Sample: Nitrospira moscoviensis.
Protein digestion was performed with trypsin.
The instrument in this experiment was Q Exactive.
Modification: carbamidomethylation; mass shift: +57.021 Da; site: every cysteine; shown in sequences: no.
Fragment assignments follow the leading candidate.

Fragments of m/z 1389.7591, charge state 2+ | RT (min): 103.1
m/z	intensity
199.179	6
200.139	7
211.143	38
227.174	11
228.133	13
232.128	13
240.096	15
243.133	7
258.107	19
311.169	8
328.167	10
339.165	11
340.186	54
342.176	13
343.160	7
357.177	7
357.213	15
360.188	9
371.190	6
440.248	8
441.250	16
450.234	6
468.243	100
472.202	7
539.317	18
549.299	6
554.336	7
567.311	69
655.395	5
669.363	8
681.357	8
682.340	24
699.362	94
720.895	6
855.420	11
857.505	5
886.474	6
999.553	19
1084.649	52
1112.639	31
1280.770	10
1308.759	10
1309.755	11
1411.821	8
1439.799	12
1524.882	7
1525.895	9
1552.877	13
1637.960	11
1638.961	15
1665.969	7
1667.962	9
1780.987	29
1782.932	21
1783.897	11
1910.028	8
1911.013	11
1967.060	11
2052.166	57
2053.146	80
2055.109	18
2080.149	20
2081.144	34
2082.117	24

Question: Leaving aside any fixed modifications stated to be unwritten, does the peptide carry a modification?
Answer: None to report.

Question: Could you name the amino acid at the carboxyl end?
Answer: That is asparagine (N).

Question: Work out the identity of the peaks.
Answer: a2 (199.179), b2 (227.174), y2 (232.128), internal-PVM (328.167), internal-ENI-18 (339.165), internal-PLE (340.186), y3-18 (342.176), y3-17 (343.160), internal-ENI (357.177), y3 (360.188), internal-LEQ (371.190), internal-IPVM (441.250), internal-PLEQ (468.243), y4-17 (472.202), internal-PVMLI (554.336), internal-PLEQV (567.311), internal-PVMLID (669.363), y6-18 (681.357), y6-17 (682.340), y6 (699.362), b8 (999.553), a9 (1084.649), b9 (1112.639), a11 (1280.770), b11 (1308.759), b11 13C (1309.755), b12 (1439.799), a13 (1524.882), a13 13C (1525.895), b13 (1552.877), a14 (1637.960), a14 13C (1638.961), b14 (1665.969), b15 (1780.987), b16 (1910.028), b17 (1967.060), b18 (2080.149), b18 13C (2081.144)

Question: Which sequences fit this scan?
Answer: ILYPIRENIPVMLIDEGIPLEQVN
Confidence in the match: 99%

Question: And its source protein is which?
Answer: Uncharacterized protein (NITMOv2_0249, A0A0K2G6W1), residues 63 to 86.